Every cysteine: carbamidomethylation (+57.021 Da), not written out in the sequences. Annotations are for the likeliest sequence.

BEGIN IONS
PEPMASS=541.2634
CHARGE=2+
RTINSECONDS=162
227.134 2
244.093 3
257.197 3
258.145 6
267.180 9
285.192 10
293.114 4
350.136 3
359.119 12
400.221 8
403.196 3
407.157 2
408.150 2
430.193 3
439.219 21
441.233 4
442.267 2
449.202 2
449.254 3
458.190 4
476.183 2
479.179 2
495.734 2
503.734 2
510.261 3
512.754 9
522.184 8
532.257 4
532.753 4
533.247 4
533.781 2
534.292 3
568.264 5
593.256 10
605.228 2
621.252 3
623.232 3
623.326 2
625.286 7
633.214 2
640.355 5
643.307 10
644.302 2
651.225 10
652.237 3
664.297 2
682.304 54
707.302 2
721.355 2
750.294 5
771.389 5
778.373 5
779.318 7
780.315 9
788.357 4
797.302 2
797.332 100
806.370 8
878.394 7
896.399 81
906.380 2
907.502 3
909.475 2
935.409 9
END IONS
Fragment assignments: [(439.219, "y3"), (568.264, "y4"), (625.286, "y5"), (682.304, "y6"), (797.332, "y7"), (896.399, "y8"), (512.754, "y9++"), (285.192, "b3"), (400.221, "b4"), (643.307, "b7"), (806.370, "b8"), (935.409, "b9"), (258.145, "y2-H2O"), (664.297, "y6-H2O"), (779.318, "y7-H2O"), (780.315, "y7-NH3"), (878.394, "y8-H2O"), (267.180, "b3-H2O"), (788.357, "b8-H2O"), (257.197, "a3"), (778.373, "a8"), (532.257, "precursor-H2O++"), (532.753, "precursor-NH3++"), (244.093, "int. GGE"), (293.114, "int. EY"), (350.136, "int. GEY"), (359.119, "int. DGGE"), (407.157, "int. GGEY"), (479.179, "int. GEYE")]
Proposed peptide: GKVDGGEYEK
Chance of being right: 0.99
Calculated monoisotopic mass: 1080.5088 Da; Matched intensity: 77%; Bonds covered: 9 of 9; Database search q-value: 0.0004

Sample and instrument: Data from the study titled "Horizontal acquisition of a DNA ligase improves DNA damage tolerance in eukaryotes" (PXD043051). The specimen is from Adineta vaga. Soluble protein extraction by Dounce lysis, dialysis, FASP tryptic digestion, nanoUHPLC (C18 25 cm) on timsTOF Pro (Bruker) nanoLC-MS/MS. Experimental condition: material: whole animal soluble protein extract. Enzymatic digestion was performed using trypsin. Instrument for these spectra: timsTOF Pro.